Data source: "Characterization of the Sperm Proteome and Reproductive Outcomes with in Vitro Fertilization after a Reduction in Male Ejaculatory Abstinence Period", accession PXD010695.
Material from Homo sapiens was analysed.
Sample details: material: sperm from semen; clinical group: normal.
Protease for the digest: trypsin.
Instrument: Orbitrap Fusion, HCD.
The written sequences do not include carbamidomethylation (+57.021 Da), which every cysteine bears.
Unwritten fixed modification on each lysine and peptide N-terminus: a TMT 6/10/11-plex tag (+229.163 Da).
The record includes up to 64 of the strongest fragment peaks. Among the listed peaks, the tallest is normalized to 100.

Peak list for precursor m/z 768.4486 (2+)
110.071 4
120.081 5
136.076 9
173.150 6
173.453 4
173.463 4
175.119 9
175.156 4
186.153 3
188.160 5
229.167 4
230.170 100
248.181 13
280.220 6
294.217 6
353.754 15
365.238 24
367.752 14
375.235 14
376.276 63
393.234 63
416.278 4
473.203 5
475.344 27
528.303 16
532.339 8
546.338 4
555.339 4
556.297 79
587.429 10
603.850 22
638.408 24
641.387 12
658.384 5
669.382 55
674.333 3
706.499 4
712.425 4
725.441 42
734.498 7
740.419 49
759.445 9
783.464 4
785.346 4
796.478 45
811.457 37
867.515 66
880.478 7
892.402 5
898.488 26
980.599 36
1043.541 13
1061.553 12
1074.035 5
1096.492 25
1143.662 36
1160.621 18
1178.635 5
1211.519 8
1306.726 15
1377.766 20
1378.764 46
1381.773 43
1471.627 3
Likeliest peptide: YYIAASYVK
Confidence in the match: confident
Competing matches: none found
Calculated mass: 1534.8801 Da | Protein match: Gamma-glutamyl hydrolase (GGH, Q92820) | Protein's organism: Homo sapiens | Precursor neutral mass: 1534.883 Da
Identified fragments: 230.170 -> intact tag, 556.297 -> b2, 867.515 -> y6, 376.276 -> y1, 393.234 -> b1, 669.382 -> b3, 740.419 -> b4, 796.478 -> y5, 725.441 -> y4, 811.457 -> b5, 1143.662 -> y8, 980.599 -> y7, 475.344 -> y2, 898.488 -> b6, 638.408 -> y3, 365.238 -> a1, 1160.621 -> b8, 528.303 -> a2, 1043.541 -> b7-H2O, 641.387 -> a3, 1061.553 -> b7, 759.445 -> prec-H2O^2, 136.076 -> immonium Y, 880.478 -> b6-H2O, 712.425 -> a4, 783.464 -> a5